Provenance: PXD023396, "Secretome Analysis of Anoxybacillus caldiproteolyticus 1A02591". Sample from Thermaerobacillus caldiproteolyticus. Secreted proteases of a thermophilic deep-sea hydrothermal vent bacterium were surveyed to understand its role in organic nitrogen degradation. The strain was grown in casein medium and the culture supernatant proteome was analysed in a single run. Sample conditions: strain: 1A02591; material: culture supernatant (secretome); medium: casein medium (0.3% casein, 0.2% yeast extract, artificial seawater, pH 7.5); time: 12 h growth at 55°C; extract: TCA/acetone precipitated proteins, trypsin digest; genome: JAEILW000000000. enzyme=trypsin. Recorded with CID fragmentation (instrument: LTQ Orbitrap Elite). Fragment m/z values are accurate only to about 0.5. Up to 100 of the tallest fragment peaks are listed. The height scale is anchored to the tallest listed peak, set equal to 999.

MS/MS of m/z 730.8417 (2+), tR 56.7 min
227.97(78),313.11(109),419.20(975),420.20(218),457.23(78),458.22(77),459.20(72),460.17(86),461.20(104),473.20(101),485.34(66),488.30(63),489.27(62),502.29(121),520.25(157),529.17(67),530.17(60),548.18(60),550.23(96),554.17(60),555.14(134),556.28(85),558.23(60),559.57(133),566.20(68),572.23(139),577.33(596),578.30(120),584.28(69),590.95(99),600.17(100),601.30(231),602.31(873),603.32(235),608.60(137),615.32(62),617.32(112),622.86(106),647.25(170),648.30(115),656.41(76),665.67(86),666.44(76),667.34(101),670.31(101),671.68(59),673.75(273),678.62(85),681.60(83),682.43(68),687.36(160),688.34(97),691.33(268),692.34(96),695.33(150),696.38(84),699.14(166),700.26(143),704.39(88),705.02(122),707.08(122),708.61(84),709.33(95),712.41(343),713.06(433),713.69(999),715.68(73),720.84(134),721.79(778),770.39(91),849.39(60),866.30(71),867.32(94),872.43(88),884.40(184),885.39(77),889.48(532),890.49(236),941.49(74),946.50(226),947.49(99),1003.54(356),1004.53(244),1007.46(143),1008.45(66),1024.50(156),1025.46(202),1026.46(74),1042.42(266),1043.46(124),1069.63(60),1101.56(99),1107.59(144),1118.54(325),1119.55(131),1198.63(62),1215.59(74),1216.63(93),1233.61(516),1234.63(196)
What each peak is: y3 419.20, y4 520.25, y5 577.33, y6 691.33, y8 889.48, y9 946.50, y10 1003.54, y11 1118.54, y12 1233.61, y12(2+) 617.32, b4 458.22, b6 572.23, b8 770.39, b9 884.40, b10 941.49, b11 1042.42, y8-17 872.43, y11-17 1101.56, y12-18 1215.59, b6-18 554.17, b6-17 555.14, b9-18 866.30, b9-17 867.32, b11-18 1024.50, b11-17 1025.46, y4-18 or y10(2+) 502.29, prec-18(2+) 721.79, y3 M+1 420.20, y5 M+1 578.30, y6 M+1 692.34, b9 M+1 885.39, y8 M+1 890.49, y9 M+1 947.49, y10 M+1 1004.53, b11-17 M+1 1026.46, b11 M+1 1043.46, y11 M+1 1119.55, y12 M+1 1234.63
Top hit: NLDDGGPTNGTPFR
Confidence: 0.99
Modifications: none | Calculated mass: 1459.6692 Da | Precursor mass error: -0.2 ppm | Explained intensity: 49% | From protein: Formimidoylglutamase (HNR31_003452, A0A7V9Z9P5) | Position in protein: 158-171 | Measured neutral mass: 1459.669 Da